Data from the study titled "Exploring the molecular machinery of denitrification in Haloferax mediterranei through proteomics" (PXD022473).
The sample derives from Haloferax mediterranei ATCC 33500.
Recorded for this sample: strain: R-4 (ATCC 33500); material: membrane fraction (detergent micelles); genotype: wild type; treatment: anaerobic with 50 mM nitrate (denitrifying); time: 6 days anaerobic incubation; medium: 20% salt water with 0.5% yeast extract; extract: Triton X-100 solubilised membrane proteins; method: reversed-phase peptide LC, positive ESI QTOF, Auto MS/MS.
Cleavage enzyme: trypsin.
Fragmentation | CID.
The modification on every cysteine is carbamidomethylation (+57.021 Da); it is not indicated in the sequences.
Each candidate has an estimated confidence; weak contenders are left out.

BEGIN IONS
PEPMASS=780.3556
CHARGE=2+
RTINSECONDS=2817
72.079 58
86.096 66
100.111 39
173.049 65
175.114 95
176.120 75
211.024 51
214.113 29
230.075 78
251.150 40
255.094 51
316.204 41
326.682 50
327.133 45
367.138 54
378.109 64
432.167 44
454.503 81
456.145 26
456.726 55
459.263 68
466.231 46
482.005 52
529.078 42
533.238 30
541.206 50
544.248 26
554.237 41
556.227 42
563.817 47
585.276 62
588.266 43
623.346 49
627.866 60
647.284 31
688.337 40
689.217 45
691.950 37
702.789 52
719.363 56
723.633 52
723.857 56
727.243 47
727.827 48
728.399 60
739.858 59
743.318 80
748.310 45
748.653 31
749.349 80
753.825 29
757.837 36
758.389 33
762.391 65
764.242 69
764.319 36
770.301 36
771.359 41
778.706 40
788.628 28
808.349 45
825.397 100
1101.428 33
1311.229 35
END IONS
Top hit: GVNDWYHNDLGNR
Assignment confidence: probable
Mods: none; Calculated mass: 1558.6913 Da; Mass error: +3.4 ppm; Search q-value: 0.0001; Neutral mass: 1558.697 Da; Order taken from the database: G1-Y6, N8-D9, L10-R13
Fragment matches: imm. V 72.079, imm. L/I 86.096, y4 459.263, b5-18 554.237, y6 688.337, y12-17^2 743.318, precursor-18^2 771.359, y7 825.397, b9 1101.428